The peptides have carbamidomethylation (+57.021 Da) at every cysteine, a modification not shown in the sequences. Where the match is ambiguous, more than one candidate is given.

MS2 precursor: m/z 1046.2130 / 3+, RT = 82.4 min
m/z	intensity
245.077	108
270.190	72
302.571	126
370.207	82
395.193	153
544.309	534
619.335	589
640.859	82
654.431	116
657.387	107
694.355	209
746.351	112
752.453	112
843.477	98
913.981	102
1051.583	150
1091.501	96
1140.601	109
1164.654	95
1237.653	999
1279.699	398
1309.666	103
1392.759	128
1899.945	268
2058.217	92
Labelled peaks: 544.309 (y5), 657.387 (y6), 843.477 (y7), 1140.601 (y10), 1237.653 (y11), 619.335 (y11 2+), 270.190 (b2), 752.453 (b7), 1051.583 (b10), 1164.654 (b11), 1279.699 (b12), 1392.759 (b13), 1899.945 (b18), 395.193 (int PPAE), 694.355 (int PPAEWL)
Hits:
1. RLPASVQLDALDISFDSAPPAEWLPSNVK - 0.90
PTMs: none
Chemical formula: C142H222N36O44
Monoisotopic mass: 3135.6241 Da
Mass error: -2.2 ppm
Cleavages seen: 11 of 28
Protein match: Methyltransferase domain-containing protein (ASPBRDRAFT_38075, A0A1L9UVY7)
Species: Aspergillus brasiliensis
Order not fixed by the main ion series: R1-L2, P3-Q7, L8-A10, S14-A18, P20-E22, P25-K29

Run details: Origin (species): Aspergillus brasiliensis CBS 101740. The sample: strain: CBS 101740; material: conidia; treatment: pulsed light; dose: 1.24 J/cm2. Proteins were subjected to digestion with trypsin. The instrument in this experiment was Q Exactive HF.